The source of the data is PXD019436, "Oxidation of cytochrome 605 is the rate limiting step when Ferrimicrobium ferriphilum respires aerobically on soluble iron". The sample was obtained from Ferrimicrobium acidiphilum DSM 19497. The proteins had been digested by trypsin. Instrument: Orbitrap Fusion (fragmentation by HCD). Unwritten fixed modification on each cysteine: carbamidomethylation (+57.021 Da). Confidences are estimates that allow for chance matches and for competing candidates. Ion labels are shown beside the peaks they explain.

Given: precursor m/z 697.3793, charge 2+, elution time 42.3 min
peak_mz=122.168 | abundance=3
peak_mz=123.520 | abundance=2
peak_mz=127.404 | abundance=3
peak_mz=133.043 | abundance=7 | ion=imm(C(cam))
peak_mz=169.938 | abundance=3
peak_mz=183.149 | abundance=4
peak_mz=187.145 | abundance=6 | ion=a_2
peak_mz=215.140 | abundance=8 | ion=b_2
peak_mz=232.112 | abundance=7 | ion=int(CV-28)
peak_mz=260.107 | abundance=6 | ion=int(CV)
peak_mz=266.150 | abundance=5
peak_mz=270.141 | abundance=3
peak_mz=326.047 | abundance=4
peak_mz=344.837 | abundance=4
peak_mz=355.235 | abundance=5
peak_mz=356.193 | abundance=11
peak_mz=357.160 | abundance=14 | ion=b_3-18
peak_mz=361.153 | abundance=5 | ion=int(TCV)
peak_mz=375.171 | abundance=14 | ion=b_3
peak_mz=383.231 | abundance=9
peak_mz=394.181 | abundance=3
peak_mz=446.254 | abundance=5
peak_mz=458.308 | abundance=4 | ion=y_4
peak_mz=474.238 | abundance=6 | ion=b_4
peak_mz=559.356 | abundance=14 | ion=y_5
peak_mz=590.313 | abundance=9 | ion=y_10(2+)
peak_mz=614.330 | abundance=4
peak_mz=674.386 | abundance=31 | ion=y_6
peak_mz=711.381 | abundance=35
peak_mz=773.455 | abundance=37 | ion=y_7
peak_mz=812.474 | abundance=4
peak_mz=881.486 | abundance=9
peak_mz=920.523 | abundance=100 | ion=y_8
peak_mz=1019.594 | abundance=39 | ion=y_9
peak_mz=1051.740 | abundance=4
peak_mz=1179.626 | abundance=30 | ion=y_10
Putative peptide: LTCVFVDTGLLR, probability 0.99
Modifications: only the fixed ones; Chemical formula: C62H104N16O18S; Intensity explained: 74%; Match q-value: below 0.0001; From protein: GMP synthase [glutamine-hydrolyzing] (guaA, A0A0D8FXT2); Residues: 247-258